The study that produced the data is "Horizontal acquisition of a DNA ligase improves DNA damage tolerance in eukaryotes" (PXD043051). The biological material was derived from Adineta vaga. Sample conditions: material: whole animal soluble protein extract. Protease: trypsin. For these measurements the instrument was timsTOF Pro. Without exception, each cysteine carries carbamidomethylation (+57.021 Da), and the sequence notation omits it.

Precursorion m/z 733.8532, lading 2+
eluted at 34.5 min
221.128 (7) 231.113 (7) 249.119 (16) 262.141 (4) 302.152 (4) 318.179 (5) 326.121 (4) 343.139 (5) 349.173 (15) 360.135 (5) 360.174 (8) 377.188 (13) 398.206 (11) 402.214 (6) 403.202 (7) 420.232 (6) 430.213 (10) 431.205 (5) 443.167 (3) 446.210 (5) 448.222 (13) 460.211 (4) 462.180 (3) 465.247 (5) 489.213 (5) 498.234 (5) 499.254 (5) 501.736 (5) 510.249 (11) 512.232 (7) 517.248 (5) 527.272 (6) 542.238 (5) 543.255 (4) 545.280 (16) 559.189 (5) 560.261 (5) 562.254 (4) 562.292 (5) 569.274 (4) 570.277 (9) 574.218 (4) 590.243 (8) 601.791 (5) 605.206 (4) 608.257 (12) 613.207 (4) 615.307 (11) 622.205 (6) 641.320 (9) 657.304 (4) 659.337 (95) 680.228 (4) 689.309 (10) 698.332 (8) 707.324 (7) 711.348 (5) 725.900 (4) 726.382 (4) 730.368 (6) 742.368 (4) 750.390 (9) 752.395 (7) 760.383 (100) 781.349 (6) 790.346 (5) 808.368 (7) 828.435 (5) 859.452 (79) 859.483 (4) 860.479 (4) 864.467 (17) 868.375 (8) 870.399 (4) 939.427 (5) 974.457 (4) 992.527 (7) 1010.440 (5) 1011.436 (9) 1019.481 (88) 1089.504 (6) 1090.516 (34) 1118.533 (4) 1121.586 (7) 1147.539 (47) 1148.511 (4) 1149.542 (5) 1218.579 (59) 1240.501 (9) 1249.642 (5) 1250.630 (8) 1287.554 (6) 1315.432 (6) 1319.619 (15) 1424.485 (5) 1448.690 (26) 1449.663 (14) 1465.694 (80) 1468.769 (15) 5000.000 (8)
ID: FTAGACVTPNVSDK (99%)
Monoisotopic mass: 1465.6871 Da
Bonds covered: 12 of 13
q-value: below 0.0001
Observed mass: 1465.692 Da
Residues whose order the peaks leave open: D13-K14
Peaks accounted for:
- a2, 221.128
- b2-H2O, 231.113
- b2, 249.119
- y2, 262.141
- b3-H2O, 302.152
- y3, 349.173
- int AGAC, 360.135
- b4, 377.188
- int PNVS, 398.206
- b5-H2O, 430.213
- b5, 448.222
- y9-NH3^2+, 501.736
- y9^2+, 510.249
- y5, 562.292
- b6-H2O, 590.243
- b6, 608.257
- y6-H2O, 641.320
- y6, 659.337
- b7-H2O, 689.309
- b7, 707.324
- y7-H2O, 742.368
- y7, 760.383
- b8-H2O, 790.346
- b8, 808.368
- y8, 859.452
- b10, 1019.481
- y10, 1090.516
- b11, 1118.533
- y11, 1147.539
- y12, 1218.579
- y13, 1319.619